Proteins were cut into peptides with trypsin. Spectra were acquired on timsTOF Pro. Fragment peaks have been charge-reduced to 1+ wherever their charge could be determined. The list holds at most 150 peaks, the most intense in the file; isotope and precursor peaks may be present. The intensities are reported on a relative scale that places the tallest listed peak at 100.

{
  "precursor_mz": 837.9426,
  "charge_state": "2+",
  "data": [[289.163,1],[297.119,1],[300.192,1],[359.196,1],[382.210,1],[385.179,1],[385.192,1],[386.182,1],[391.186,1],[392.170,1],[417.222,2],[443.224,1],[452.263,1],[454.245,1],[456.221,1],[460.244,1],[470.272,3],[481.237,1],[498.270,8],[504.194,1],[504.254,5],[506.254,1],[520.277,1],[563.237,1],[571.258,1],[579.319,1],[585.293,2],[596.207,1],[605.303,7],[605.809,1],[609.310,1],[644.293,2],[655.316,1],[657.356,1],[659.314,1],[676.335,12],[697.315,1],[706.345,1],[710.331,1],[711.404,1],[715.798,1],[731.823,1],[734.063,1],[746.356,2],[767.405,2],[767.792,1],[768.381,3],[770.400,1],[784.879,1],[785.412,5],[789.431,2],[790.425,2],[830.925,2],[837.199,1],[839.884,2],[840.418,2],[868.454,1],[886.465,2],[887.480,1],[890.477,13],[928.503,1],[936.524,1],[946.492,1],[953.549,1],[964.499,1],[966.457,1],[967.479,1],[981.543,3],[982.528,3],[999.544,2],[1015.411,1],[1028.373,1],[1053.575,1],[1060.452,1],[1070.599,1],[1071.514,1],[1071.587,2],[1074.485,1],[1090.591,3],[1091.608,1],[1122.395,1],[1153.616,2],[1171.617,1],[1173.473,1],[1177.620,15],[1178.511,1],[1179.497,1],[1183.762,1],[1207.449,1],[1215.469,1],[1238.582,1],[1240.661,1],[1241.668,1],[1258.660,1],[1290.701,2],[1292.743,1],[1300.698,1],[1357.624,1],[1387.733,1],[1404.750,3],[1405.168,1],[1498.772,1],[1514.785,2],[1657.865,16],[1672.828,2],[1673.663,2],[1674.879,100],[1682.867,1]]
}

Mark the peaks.
289.163 (y2) | 417.222 (y3) | 504.254 (y4) | 605.303 (y5) | 676.335 (y6) | 789.431 (y7) | 890.477 (y8) | 1090.591 (y9) | 1177.620 (y10) | 1290.701 (y11) | 1404.750 (y12) | 385.179 (b4) | 498.270 (b5) | 585.293 (b6) | 785.412 (b7) | 886.465 (b8) | 999.544 (b9) | 1070.599 (b10) | 1171.617 (b11) | 1258.660 (b12) | 659.314 (y6-NH3) | 1387.733 (y12-NH3) | 1514.785 (y13-H2O) | 481.237 (b5-NH3) | 767.405 (b7-H2O) | 768.381 (b7-NH3) | 868.454 (b8-H2O) | 981.543 (b9-H2O) | 982.528 (b9-NH3) | 1053.575 (b10-NH3) | 1153.616 (b11-H2O) | 1240.661 (b12-H2O) | 470.272 (a5) | 1674.879 (precursor) | 443.224 (int. QNIS)

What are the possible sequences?
AAQNISK[Lactyl]TIATSQNR
ID confidence: very likely, 90%

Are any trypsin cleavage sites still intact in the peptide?
Missed cleavages: none.